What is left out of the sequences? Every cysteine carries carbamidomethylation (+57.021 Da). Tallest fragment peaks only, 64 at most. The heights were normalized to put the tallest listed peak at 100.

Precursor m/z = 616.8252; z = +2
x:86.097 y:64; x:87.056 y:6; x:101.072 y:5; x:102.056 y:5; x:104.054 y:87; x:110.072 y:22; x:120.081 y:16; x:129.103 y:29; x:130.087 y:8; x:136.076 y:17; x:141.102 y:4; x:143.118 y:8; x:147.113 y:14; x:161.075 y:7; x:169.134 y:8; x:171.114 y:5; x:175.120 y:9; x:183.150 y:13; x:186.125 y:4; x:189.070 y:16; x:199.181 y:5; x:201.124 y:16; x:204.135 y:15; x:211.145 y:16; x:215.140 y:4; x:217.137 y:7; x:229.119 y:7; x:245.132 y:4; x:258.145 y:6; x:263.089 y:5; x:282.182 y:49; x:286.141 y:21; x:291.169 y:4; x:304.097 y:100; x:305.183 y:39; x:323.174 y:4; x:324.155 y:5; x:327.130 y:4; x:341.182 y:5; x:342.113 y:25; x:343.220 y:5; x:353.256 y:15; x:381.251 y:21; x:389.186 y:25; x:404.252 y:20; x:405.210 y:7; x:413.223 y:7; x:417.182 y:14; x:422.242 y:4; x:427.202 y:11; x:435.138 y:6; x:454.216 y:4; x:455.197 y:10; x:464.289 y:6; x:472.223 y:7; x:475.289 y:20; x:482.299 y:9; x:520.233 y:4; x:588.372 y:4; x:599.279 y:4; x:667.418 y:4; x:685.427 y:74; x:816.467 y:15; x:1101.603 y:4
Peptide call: MGDLMPLAVTGK (99%)
PTMs: none | Formula: C53H93N13O16S2 | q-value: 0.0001 | Measured neutral mass: 1231.636 Da
Ions assigned: L/I immonium 86.097, M immonium 104.054, y1-H2O 129.103, y1-NH3 130.087, AV-CO internal 143.118, y1 147.113, a2 161.075, AV internal 171.114, PL-CO internal 183.150, y2-H2O 186.125, b2 189.070, VT internal 201.124, y2 204.135, PL internal 211.145, LM-CO internal 217.137, DL internal 229.119, LM internal 245.132, VTG internal 258.145, PLA internal 282.182, GDL internal 286.141, b3 304.097, y3 305.183, y7(2+) 343.220, PLAV internal 381.251, a4 389.186, y4 404.252, MPLA internal 413.223, b4 417.182, y5 475.289, PLAVT internal 482.299, y6 588.372, y7-H2O 667.418, y7 685.427, y8 816.467, y11 1101.603

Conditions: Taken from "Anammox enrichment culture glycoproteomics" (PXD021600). The study covers Candidatus Kuenenia stuttgartensis and Candidatus Brocadia sapporoensis. Conditions of this sample: material: enrichment culture biomass. Digestion was done with trypsin. Spectra were recorded on Q Exactive using HCD fragmentation.